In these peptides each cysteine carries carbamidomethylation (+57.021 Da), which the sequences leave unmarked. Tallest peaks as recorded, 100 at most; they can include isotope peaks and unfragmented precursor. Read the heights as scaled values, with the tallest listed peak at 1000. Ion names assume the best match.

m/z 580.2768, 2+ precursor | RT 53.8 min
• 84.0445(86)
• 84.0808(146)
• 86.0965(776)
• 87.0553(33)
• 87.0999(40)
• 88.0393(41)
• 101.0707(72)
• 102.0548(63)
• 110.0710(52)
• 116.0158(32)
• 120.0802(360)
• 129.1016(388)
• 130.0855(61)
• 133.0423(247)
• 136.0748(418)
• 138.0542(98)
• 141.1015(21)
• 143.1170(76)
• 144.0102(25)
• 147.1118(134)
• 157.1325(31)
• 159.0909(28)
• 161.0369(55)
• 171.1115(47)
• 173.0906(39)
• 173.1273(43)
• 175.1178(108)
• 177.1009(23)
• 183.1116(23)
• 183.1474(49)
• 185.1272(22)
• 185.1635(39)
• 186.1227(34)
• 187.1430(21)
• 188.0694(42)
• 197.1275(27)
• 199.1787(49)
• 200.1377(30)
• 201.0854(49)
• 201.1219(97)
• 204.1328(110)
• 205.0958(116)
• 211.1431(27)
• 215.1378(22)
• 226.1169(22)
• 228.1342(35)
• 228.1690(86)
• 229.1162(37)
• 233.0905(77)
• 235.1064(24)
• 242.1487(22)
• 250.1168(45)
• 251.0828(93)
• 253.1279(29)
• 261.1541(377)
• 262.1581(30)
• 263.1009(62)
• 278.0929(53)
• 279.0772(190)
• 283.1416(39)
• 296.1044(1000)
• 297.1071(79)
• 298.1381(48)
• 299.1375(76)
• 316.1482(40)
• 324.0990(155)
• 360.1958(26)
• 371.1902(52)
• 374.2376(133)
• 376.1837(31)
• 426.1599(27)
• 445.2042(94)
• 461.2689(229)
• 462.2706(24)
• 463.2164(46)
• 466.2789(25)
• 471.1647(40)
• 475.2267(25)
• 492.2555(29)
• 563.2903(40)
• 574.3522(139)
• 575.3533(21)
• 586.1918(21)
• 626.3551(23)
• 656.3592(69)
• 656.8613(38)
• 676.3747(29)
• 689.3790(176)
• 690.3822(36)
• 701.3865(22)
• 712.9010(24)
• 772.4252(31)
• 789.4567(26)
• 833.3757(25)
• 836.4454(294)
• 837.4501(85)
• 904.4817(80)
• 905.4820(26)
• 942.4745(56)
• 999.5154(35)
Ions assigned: 296.10 a2; 86.10 Imm-L/I; 136.07 Imm-Y; 129.10 y1-H2O; 261.15 y3; 120.08 Imm-F; 836.45 y8; 133.04 a1; 461.27 y5; 689.38 y7; 324.10 b2; 84.08 Imm-K-NH3; 574.35 y6; 147.11 y1; 374.24 y4; 204.13 y2; 201.12 internal IS; 837.45 y8 iso1; 297.11 a2 iso1; 143.12 internal IG-CO; 263.10 internal FD; 130.09 y1-NH3; 298.14 internal DIS-H2O; 171.11 internal IG; 463.22 internal FDIS; 173.13 internal IS-CO; 88.04 Imm-D; 316.15 internal DIS; 87.10 Imm-L/I iso1; 471.16 b3; 229.12 internal DI; 690.38 y7 iso1; 999.52 y9; 228.13 internal IGG; 186.12 y2-H2O; 376.18 internal FDI; 262.16 y3 iso1; 426.16 internal YFD; 462.27 y5 iso1; 235.11 internal FD-CO; 183.11 internal IS-H2O; 575.35 y6 iso1; 586.19 b4
Proposed sequence: CYFDISIGGK
Conf.: secure
Mods: only the fixed ones
Elemental formula: C52H78N12O16S
Precursor error: +0.9 ppm
Backbone bonds with an ion: 9 of 9
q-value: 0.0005
Neutral mass: 1158.539 Da

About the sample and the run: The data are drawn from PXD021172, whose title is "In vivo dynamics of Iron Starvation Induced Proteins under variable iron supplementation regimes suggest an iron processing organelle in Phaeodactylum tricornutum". Species: Phaeodactylum tricornutum. Protein cleavage by trypsin. Acquisition instrument: Q Exactive Plus.